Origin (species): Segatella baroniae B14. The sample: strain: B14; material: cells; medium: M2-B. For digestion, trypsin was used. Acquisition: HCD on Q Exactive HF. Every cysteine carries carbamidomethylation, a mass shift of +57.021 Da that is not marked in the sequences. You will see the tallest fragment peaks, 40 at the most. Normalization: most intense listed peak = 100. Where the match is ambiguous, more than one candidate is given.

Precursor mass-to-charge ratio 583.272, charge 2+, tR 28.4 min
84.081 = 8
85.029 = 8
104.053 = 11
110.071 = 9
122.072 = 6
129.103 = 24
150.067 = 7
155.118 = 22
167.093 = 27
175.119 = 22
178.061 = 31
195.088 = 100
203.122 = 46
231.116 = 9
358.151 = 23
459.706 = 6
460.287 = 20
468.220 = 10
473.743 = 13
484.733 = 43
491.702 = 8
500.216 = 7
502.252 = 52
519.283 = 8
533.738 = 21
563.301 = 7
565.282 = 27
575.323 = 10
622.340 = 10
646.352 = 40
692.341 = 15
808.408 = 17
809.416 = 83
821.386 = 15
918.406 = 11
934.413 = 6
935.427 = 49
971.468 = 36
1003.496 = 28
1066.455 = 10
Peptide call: VMNEEEKMR
How sure: confident
Calculated monoisotopic mass: 1164.5267 Da
Bonds covered: 6 of 8
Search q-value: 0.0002
From protein: Putative polysaccharide biosynthesis protein (PBR_2418, D8DUL9)
Organism: Segatella baroniae
Residues the ladder does not order: E6-M8
Interpreted peaks:
y7 935.427
a2 203.122
y1 175.119
y8++ 533.738
y5 692.341
y6 821.386
M immonium 104.053
y7-NH3 918.406
y8 1066.455
y7++ 468.220
b2 231.116
K-NH3 immonium 84.081
y4 563.301
y7-NH3++ 459.706